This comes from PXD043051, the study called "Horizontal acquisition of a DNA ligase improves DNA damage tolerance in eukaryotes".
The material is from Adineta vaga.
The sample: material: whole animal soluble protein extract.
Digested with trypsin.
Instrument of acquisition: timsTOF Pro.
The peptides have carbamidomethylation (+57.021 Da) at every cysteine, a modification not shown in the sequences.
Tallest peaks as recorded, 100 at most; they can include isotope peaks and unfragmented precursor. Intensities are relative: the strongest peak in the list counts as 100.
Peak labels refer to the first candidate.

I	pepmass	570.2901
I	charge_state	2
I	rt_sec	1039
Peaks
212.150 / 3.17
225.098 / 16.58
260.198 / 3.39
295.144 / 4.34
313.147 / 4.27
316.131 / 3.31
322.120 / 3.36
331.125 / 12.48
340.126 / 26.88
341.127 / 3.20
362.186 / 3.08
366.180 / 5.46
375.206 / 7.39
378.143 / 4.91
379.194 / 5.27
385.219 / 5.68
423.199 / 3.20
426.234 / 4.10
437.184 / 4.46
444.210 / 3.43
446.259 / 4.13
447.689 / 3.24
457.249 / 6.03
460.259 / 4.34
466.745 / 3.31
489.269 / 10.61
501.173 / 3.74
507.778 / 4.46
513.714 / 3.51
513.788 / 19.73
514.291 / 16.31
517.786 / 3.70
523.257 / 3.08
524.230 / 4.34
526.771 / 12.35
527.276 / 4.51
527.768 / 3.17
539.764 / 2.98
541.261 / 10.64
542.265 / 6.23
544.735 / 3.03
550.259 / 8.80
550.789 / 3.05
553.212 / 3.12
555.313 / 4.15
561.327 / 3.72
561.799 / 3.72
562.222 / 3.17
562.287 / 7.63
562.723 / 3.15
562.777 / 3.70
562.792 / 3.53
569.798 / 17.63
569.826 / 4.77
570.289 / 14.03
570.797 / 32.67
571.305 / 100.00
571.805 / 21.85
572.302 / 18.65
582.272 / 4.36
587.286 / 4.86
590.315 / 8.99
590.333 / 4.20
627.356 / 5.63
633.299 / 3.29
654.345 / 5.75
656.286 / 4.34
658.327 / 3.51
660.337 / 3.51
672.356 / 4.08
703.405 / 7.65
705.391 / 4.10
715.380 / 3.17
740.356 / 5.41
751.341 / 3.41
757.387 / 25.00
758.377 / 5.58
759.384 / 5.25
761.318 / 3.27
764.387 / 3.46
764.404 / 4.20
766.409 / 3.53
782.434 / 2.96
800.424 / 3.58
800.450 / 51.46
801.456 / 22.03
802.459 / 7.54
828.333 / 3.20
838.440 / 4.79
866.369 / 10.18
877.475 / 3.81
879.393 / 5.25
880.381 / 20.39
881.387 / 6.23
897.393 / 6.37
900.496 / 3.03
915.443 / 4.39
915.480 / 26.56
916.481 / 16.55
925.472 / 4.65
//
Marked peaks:
b2 225.098
y2 260.198
b3-H2O 322.120
TND internal 331.125
b3 340.126
b3 13C 341.127
PITN internal 426.234
b4 437.184
ITND internal 444.210
y4 489.269
y9(2+) 526.771
y9(2+) 13C 527.276
PITND internal 541.261
PITND internal 13C 542.265
b5 550.259
parent(2+) 570.289
y5 590.315
b6-H2O 633.299
PITNDL internal 654.345
y6 703.405
y7-H2O 782.434
y7 800.450
y7 13C 801.456
y7 13C2 802.459
b8 880.381
b8 13C 881.387
y8 915.480
y8 13C 916.481
Best hit: SHDPITNDLK [high, 99%]
Theoretical neutral mass: 1138.5619 Da
Error: +3.3 ppm
Matched intensity: 38%
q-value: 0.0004
Neutral mass: 1138.566 Da
Order not fixed by the main ion series: N7-D8, L9-K10